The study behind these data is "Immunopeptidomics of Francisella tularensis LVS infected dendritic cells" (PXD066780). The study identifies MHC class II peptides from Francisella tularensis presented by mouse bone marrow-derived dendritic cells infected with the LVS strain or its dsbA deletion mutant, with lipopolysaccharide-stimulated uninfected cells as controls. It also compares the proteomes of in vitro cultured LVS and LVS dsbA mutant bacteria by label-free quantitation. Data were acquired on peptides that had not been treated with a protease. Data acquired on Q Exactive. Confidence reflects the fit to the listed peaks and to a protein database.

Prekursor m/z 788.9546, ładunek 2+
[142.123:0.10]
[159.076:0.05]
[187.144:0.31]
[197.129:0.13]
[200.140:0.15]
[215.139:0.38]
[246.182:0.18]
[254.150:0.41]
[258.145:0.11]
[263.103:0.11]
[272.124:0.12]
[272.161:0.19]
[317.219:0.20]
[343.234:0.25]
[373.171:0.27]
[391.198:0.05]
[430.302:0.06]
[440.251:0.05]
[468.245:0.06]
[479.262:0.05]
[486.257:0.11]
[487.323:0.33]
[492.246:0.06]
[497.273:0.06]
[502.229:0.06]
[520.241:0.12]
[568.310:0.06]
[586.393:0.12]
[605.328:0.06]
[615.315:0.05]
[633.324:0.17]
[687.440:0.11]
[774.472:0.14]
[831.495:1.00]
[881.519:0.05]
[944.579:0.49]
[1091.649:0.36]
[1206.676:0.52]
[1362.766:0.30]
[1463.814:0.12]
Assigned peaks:
y2 +KV	246.182
y3 +A	317.219
y4 +L	430.302
y5 +G	487.323
y6 +V	586.393
y7 +T	687.440
y8 +S	774.472
y9 +G	831.495
y10 +I	944.579
y11 +F	1091.649
y12 +D	1206.676
y14 +GV	1362.766
y15 +T	1463.814
b2 +IT	215.139
b3 +G	272.161
b5 +VD	486.257
b6 +F	633.324
b2-H2O	197.129
b3-H2O	254.150
b5-H2O	468.245
b6-H2O	615.315
a2	187.144
a6	605.328
internal-TG	159.076
internal-AK	200.140
internal-TGV	258.145
internal-DF	263.103
internal-GVD	272.124
internal-TGVD	373.171
Leading candidate: ITGVDFIGSTVGLAKV
Confidence in the match: 99%
Modifications: none; Chemical formula: C72H121N17O22; Bonds covered: 14 of 15; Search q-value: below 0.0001